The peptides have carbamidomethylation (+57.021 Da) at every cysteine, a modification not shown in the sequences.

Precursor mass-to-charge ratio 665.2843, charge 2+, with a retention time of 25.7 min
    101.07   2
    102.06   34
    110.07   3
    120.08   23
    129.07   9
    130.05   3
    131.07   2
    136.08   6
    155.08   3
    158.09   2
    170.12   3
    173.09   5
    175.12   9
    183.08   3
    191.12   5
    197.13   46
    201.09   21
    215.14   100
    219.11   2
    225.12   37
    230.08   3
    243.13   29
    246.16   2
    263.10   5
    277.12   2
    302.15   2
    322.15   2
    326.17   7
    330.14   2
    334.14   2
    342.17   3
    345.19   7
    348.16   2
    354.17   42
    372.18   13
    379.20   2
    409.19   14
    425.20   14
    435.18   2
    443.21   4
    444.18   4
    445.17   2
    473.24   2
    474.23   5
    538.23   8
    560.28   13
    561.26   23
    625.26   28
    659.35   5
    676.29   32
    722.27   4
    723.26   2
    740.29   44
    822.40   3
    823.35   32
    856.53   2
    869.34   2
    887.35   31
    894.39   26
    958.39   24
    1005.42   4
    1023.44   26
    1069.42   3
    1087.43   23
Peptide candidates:
* EIEAFDSESM[+15.9949]R: 0.99
PTMs: oxidation on M10 | Elemental formula: C54H84N14O23S | Error: -1.1 ppm | Backbone bonds with an ion: 9 of 10 | Residues whose order the peaks leave open: E1-I2
Annotated peaks:
    101.07   2 <none>
    102.06   34 <a1>
    110.07   3 <none>
    120.08   23 <imm F>
    129.07   9 <none>
    130.05   3 <none>
    131.07   2 <none>
    136.08   6 <none>
    155.08   3 <none>
    158.09   2 <y1-NH3>
    170.12   3 <none>
    173.09   5 <int. EA-CO>
    175.12   9 <y1>
    183.08   3 <int. EA-H2O>
    191.12   5 <int. AF-CO>
    197.13   46 <none>
    201.09   21 <int. EA>
    215.14   100 <a2>
    219.11   2 <int. AF>
    225.12   37 <b2-H2O>
    230.08   3 <none>
    243.13   29 <b2>
    246.16   2 <none>
    263.10   5 <int. FD>
    277.12   2 <none>
    302.15   2 <none>
    322.15   2 <y2>
    326.17   7 <none>
    330.14   2 <int. EAF-H2O>
    334.14   2 <int. AFD>
    342.17   3 <none>
    345.19   7 <y3-CH4SO>
    348.16   2 <int. EAF>
    354.17   42 <b3-H2O>
    372.18   13 <b3>
    379.20   2 <none>
    409.19   14 <y3>
    425.20   14 <b4-H2O>
    435.18   2 <y7-H2O(2+)>
    443.21   4 <b4>
    444.18   4 <y7(2+)>
    445.17   2 <none>
    473.24   2 <none>
    474.23   5 <y4-CH4SO>
    538.23   8 <y4>
    560.28   13 <none>
    561.26   23 <y5-CH4SO>
    625.26   28 <y5>
    659.35   5 <none>
    676.29   32 <y6-CH4SO>
    722.27   4 <y6-H2O>
    723.26   2 <y6-NH3>
    740.29   44 <y6>
    822.40   3 <none>
    823.35   32 <y7-CH4SO>
    856.53   2 <none>
    869.34   2 <y7-H2O>
    887.35   31 <y7>
    894.39   26 <y8-CH4SO>
    958.39   24 <y8>
    1005.42   4 <none>
    1023.44   26 <y9-CH4SO>
    1069.42   3 <y9-H2O>
    1087.43   23 <y9>

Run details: Material from Mus musculus was analysed. Proximity labelling study identifying proteins near mitofusin 2: biotinylated proteins from mouse B16F10 melanoma cells stably expressing TurboID-MFN2 were enriched on streptavidin beads and analysed by proteomics. Conditions of this sample: strain: B16F10; material: cells; genotype: stable expression of TurboID-MFN2; extract: streptavidin pull-down of biotinylated proteins. The protease used was trypsin. Acquisition details: instrument Q Exactive, fragmentation HCD.